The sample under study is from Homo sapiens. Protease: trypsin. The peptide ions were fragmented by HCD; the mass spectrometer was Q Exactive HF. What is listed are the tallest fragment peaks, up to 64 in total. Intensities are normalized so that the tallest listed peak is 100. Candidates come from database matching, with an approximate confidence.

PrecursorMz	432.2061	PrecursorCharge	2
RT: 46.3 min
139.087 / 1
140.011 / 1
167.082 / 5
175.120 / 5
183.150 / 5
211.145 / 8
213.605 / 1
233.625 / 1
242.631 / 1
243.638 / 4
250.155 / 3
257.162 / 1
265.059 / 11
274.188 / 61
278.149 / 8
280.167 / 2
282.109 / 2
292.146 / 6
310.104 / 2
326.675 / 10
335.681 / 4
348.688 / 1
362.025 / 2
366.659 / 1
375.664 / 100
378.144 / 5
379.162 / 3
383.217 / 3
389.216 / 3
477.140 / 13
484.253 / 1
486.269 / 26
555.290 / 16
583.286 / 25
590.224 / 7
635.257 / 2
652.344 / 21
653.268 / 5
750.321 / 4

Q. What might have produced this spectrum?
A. LPS[Phospho]PDVR
Confidence: 99%
Next best: -

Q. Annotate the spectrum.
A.
| m/z | ion |
|---|---|
| 175.120 | y1 |
| 274.188 | y2 |
| 389.216 | y3 |
| 486.269 | y4 |
| 243.638 | y4^2+ |
| 653.268 | y5 |
| 750.321 | y6 |
| 375.664 | y6^2+ |
| 211.145 | b2 |
| 378.144 | b3 |
| 590.224 | b5 |
| 257.162 | y2-17 |
| 555.290 | y5-98 |
| 635.257 | y5-18 |
| 278.149 | y5-98^2+ |
| 652.344 | y6-98 |
| 326.675 | y6-98^2+ |
| 366.659 | y6-18^2+ |
| 280.167 | b3-98 |
| 183.150 | a2 |
| 383.217 | prec-98^2+ |
| 265.059 | int PS[Phospho] |
| 477.140 | int PS[Phospho]PD |

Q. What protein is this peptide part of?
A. Uncharacterized protein C1orf198 (C1orf198, Q9H425), residues 287 to 293.